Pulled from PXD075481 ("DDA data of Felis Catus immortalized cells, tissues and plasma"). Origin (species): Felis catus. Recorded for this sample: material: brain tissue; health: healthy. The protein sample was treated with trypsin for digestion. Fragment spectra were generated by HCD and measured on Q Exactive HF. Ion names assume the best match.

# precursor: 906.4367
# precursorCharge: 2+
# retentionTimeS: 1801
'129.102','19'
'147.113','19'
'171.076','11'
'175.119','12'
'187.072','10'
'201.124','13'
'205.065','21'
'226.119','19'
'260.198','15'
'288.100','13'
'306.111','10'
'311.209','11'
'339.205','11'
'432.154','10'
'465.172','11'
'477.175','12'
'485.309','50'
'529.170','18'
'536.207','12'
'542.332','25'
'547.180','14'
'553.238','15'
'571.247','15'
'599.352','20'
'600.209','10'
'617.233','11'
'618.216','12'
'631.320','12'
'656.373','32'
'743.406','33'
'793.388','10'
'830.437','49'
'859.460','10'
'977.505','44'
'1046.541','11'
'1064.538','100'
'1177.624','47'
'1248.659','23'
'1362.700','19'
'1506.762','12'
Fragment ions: y1+ = 147.113 | y2+ = 260.198 | y5+ = 485.309 | y6+ = 542.332 | y7+ = 599.352 | y8+ = 656.373 | y9+ = 743.406 | y10+ = 830.437 | y11+ = 977.505 | y12+ = 1064.538 | y13+ = 1177.624 | y14+ = 1248.659 | y15+ = 1362.700 | y17+ = 1506.762 | b3+ = 306.111 | y1-H2O+ = 129.102 | b3-H2O+ = 288.100 | b5-H2O+ = 432.154 | b6-NH3+ = 547.180 | b7-CH4SO+ = 571.247 | b7-H2O+ = 617.233 | b7-NH3+ = 618.216 | int(LS) = 201.124 | int(M(ox)G) = 205.065 | int(PGA) = 226.119 | int(PGAI) = 339.205
Possible peptides:
1. GTM(ox)GSNALSFSSGGGPGAIK (confidence 0.99)
Precursor error: +3.8 ppm
Share of listed intensity explained: 80%
Bond coverage: 14 of 19
Protein: Keratin, type II cytoskeletal 7 (KRT7, A0ABI8AL73)
Protein positions: 435-454
Species: Felis catus
Observed mass: 1810.859 Da
Order not fixed by the main ion series: G1-M3, G4-S5, P16-A18